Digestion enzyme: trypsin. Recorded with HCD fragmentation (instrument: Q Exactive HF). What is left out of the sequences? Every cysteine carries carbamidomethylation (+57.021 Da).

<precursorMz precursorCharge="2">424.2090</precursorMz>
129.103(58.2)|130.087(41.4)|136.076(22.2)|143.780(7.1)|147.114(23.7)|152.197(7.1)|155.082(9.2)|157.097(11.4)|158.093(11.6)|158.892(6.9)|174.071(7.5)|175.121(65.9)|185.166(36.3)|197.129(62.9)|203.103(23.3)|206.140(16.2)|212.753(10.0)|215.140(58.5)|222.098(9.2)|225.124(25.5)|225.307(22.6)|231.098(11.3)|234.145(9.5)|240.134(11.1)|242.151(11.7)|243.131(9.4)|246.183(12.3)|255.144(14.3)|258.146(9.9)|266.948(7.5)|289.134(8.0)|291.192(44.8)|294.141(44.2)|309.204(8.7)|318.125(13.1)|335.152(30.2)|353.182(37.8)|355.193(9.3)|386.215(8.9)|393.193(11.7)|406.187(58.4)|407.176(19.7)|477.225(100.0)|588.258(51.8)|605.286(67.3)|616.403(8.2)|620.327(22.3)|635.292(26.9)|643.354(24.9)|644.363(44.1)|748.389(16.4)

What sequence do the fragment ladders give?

The precursor is at m/z 424.2090, its charge is 2+, and its neutral mass is 846.403 Da.

The y ladder begins at 19.018 (water plus a proton) and is read from the C-terminus:
y1 175.121: +156.103 = R
y2 335.152: +160.031 = C(+57.02)
y3 406.187: +71.035 = A
y4 477.225: +71.038 = A
y5 605.286: +128.061 = Q
Between the last y ion and the whole peptide (MH+): 242.12 = possibly E + L/I, or K + N (order not shown)

Result: (242.12 Da)QAACR, incomplete where a mass is shown.

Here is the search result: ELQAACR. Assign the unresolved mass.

242.12 = EL (calculated 242.127)
The peptide's calculated mass is 846.402 Da.

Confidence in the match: almost certain, 99%
Assigned peaks:
477.23 y4+
605.29 y5+
175.12 y1+
215.14 a2+
406.19 y3+
588.26 y5-NH3+
353.18 b3-H2O+
335.15 y2+
225.12 b2-H2O+
318.13 y2-NH3+
242.15 int. LQ
158.09 y1-NH3+
243.13 b2+